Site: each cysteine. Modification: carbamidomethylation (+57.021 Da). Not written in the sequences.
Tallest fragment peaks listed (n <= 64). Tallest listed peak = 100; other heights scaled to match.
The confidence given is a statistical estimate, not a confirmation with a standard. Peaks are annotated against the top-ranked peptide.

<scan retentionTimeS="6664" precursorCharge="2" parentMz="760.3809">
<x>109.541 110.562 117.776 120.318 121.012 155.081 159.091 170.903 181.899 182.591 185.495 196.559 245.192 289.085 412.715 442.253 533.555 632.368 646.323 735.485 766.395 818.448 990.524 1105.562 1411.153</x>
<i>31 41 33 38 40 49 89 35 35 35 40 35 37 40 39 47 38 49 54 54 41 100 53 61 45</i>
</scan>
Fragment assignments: imm(W) at 159.091; y5 at 632.368; y10^2 at 646.323; y6 at 818.448; y8 at 990.524; y9 at 1105.562
Candidate: LDWDTAWDLTKR, probability 0.90
Modified residues: none | Chemical formula: C69H102N18O21 | Monoisotopic mass: 1518.7467 Da | Explained intensity: 35% | Backbone bonds with an ion: 5 of 11 | From protein: Alpha-1,4 glucan phosphorylase (PYGL, A0A671WE08) | Species: Sparus aurata | Neutral mass: 1518.747 Da

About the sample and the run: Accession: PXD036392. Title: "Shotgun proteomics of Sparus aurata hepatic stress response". Sample source (organism): Sparus aurata. Experimental condition: material: liver; trial: net handling; time: 45 days. Cleaved with trypsin. Acquisition was done on Q Exactive.